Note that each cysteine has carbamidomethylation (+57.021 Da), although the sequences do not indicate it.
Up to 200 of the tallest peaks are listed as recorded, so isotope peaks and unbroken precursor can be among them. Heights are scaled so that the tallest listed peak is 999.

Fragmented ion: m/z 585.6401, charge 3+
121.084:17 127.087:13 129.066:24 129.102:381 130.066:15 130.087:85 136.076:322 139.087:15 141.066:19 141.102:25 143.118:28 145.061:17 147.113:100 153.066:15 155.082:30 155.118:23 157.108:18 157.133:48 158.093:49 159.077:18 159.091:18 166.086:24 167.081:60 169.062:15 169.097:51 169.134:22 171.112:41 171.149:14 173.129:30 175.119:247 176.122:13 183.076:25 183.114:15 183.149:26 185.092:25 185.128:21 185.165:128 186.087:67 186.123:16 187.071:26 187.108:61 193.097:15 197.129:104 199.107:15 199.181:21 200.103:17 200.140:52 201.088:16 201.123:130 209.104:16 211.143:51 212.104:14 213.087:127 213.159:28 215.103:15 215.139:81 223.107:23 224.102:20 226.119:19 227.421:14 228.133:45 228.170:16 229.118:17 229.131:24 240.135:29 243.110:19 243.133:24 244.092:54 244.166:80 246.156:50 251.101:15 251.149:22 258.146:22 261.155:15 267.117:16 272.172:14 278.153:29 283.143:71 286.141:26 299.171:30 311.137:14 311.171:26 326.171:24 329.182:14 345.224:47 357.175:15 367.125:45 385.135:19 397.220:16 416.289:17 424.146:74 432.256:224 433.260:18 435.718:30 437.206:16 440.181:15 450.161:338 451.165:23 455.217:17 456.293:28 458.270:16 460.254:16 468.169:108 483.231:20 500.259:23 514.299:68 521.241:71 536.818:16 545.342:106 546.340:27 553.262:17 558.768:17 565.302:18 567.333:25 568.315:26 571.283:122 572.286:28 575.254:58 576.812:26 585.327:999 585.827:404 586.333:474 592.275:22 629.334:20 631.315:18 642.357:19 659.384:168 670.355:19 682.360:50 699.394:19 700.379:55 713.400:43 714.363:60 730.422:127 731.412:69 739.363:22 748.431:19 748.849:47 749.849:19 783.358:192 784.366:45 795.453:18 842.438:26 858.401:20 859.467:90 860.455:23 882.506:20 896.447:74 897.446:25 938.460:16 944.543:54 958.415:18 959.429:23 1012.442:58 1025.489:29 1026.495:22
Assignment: KEGGQAPDLEANLSVAR (prob. 99%)
PTMs: none; Monoisotopic mass: 1753.8959 Da; Protein match: BatE protein (MXAN_5659, Q1D0M6); Taxon: Myxococcus xanthus; Observed mass: 1753.898 Da; Stretches of unproven order: K1-E2, G3-A6, P7-D8
Annotated peaks: 175.119 y1, 246.156 y2, 345.224 y3, 432.256 y4, 545.342 y5, 659.384 y6, 730.422 y7, 859.467 y8, 258.146 b2, 571.283 b6, 783.358 b8, 896.447 b9, 1025.489 b10, 157.108 y1-H2O, 158.093 y1-NH3, 229.131 y2-NH3, 642.357 y6-NH3, 713.400 y7-NH3, 842.438 y8-NH3, 240.135 b2-H2O, 243.110 int GGQ, 244.092 int EGG, 299.171 int ANL, 326.171 int PDL, 455.217 int PDLE, 176.122 y1 isotope, 433.260 y4 isotope, 546.340 y5 isotope, 572.286 b6 isotope, 784.366 b8 isotope, 897.446 b9 isotope, 1026.495 b10 isotope

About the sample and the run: Taxon: Myxococcus xanthus DK 1622. Recorded for this sample: strain: DK1622 derivative. Digestion: trypsin. The instrument in this experiment was Q Exactive.